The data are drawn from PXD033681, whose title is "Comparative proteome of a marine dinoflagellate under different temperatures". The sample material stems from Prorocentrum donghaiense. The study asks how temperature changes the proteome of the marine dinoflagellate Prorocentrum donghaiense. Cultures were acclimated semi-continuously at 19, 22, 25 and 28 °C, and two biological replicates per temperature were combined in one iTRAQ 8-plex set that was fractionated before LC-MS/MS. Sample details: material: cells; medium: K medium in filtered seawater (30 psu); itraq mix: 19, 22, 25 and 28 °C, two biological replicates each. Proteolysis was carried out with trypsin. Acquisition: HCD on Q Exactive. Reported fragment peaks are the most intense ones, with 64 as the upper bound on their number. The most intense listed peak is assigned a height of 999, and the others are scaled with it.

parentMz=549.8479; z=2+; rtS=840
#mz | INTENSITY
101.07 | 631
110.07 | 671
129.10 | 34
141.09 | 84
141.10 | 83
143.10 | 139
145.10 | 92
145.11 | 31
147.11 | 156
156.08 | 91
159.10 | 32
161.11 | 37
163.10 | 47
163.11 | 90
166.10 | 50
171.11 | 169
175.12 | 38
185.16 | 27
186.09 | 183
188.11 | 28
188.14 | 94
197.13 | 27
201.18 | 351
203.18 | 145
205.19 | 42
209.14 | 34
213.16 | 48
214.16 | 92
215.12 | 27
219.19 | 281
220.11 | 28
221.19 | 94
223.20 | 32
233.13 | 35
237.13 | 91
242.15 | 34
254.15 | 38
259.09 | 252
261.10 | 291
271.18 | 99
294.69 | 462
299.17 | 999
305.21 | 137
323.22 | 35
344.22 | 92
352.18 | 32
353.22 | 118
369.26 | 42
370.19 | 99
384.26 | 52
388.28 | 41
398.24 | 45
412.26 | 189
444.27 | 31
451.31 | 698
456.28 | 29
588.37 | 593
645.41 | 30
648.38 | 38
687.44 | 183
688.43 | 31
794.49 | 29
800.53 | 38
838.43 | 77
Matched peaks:
* 451.31 = y1
* 588.37 = y2
* 687.44 = y3
* 800.53 = y4
* 171.11 = b2
* 299.17 = b3
* 412.26 = b4
* 648.38 = b6
* 456.28 = y5-NH3^2
* 271.18 = a3
* 384.26 = a4
* 185.16 = internal LV-CO
* 186.09 = internal GQ
* 209.14 = internal VH-CO
* 213.16 = internal LV
* 214.16 = internal QL-CO
* 237.13 = internal VH
* 242.15 = internal QL
* 398.24 = internal GQLV
* 101.07 = imm Q
* 110.07 = imm H
* 305.21 = cleaved tag
Proposed sequence: LGQLVHK(+304.21)
Confidence: 0.95
Could also be: none found
Modifications: an iTRAQ 8-plex tag on K7 | Elemental formula: C43[13C]7H87N14[15N]O12 | Calculated monoisotopic mass: 1097.6864 Da | Precursor error: -4.7 ppm | Share of listed intensity explained: 57% | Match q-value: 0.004